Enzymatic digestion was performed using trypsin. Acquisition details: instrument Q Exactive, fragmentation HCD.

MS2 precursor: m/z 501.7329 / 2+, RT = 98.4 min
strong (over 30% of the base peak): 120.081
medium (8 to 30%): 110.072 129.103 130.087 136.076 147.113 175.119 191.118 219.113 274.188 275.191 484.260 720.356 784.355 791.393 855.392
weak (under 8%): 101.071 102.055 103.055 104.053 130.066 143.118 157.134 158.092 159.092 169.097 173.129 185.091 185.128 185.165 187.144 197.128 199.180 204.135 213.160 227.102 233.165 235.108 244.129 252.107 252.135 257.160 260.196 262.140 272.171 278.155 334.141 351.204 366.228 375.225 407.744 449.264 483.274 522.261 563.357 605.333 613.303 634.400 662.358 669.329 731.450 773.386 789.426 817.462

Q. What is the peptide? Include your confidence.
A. FADFM[Oxidation]LDK, 0.99

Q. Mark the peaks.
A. imm F at 120.081, a2 at 191.118, y1-H2O at 129.103, y1 at 147.113, y6-CH4SO at 720.356, y6 at 784.355, y7 at 855.392, y7-CH4SO at 791.393, y1-NH3 at 130.087, b2 at 219.113, y5 at 669.329, y5-CH4SO at 605.333, y3 at 375.225, y2-H2O at 244.129, imm M at 104.053, y4 at 522.261, y2 at 262.140, b3 at 334.141

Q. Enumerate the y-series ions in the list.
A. y1, y2, y3, y4, y5, y6 and y7.

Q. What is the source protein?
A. Cell division cycle 5 like (CDC5L, A0A8V0XY25, Gallus gallus), residues 1396 to 1403.

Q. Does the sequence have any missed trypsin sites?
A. None.